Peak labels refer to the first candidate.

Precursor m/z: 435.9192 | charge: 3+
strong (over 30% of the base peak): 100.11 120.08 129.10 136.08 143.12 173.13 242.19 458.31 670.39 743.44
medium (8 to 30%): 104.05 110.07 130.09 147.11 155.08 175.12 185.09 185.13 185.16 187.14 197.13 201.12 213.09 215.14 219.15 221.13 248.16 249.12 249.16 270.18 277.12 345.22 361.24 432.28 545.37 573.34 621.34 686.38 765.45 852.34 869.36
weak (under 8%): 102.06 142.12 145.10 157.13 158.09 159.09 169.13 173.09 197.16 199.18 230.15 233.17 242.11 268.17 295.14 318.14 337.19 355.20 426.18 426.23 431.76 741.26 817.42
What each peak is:
147.11	y1 +K
248.16	y2 +T
361.24	y3 +I
432.28	y4 +A
545.37	y5 +L
765.45	y7 +GY
431.76	y8++ +P
215.14	b2 +LT
129.10	y1-H2O
130.09	y1-NH3
230.15	y2-H2O
197.13	b2-H2O
268.17	b3-H2O
355.20	b4-H2O
426.23	b5-H2O
187.14	a2
318.14	internal PGY
136.08	Imm-Y
Peptide candidates:
#1 LTASAPGYLAITK, probability 99%
Chemical formula: C60H100N14O18
Precursor error: +1.4 ppm
Source protein: Carboxypeptidase E (Cpe, Q00493)
Residues: 421-433
Taxon: Mus musculus
Precursor neutral mass: 1304.736 Da
Residues the ladder does not order: L1-T2, A3-A5, G7-Y8

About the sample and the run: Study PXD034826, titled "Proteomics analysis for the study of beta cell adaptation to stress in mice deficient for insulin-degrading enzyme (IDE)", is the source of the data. Sample from Mus musculus. Conditions of this sample: strain: NOD; material: pancreatic islets. The enzyme used for digestion was trypsin. The mass spectrometer was timsTOF. Fragment m/z values are singly charged equivalents where a charge could be assigned, and as recorded otherwise.